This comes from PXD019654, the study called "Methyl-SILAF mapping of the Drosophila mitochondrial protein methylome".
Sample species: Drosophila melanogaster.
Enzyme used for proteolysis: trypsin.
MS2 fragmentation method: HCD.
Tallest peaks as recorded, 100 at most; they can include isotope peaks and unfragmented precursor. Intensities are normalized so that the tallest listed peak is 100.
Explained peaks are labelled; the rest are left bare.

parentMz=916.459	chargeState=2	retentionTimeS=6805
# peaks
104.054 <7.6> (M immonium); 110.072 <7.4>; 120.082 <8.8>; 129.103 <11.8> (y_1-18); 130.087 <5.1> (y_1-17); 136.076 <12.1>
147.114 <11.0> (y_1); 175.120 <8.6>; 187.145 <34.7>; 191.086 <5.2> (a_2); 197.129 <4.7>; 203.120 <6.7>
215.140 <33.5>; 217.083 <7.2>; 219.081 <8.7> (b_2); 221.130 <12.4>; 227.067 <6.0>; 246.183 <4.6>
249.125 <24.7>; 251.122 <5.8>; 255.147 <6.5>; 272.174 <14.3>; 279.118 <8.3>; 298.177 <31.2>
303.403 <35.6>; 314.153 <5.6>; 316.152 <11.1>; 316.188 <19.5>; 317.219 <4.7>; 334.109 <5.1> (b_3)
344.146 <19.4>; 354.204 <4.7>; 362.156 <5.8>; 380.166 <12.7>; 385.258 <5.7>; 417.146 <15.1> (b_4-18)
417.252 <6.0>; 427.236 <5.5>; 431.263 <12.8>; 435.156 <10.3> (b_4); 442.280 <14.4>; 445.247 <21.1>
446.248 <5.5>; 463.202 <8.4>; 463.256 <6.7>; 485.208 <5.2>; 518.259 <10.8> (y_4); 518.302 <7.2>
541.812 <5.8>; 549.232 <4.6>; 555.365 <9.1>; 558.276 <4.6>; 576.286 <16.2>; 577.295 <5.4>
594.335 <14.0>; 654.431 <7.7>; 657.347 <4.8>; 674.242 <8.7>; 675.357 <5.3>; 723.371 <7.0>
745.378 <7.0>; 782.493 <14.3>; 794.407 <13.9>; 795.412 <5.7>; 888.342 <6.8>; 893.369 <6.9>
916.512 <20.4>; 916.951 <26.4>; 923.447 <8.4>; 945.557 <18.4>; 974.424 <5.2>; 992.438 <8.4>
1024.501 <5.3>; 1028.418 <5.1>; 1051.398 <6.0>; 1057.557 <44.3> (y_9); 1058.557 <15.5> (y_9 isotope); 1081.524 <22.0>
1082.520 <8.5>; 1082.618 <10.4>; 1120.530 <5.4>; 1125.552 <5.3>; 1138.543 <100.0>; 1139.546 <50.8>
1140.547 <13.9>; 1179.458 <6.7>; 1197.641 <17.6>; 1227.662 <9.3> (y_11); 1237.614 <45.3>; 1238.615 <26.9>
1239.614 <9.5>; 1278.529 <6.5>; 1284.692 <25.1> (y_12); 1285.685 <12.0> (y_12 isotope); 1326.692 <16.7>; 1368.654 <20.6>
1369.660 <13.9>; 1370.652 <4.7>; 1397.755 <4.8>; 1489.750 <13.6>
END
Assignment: SMDTIGGLPTELVNEQK, probability 90%
Modified residues: none | Intensity explained: 15% | Bond coverage: 8 of 16 | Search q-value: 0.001 | Protein match: Farnesyl pyrophosphate synthase (Fpps, Q7KN61) | Position in protein: 39-55 | Precursor neutral mass: 1830.903 Da | Order not shown by the fragments: S1-M2, G7-L8, P9-V13, N14-Q16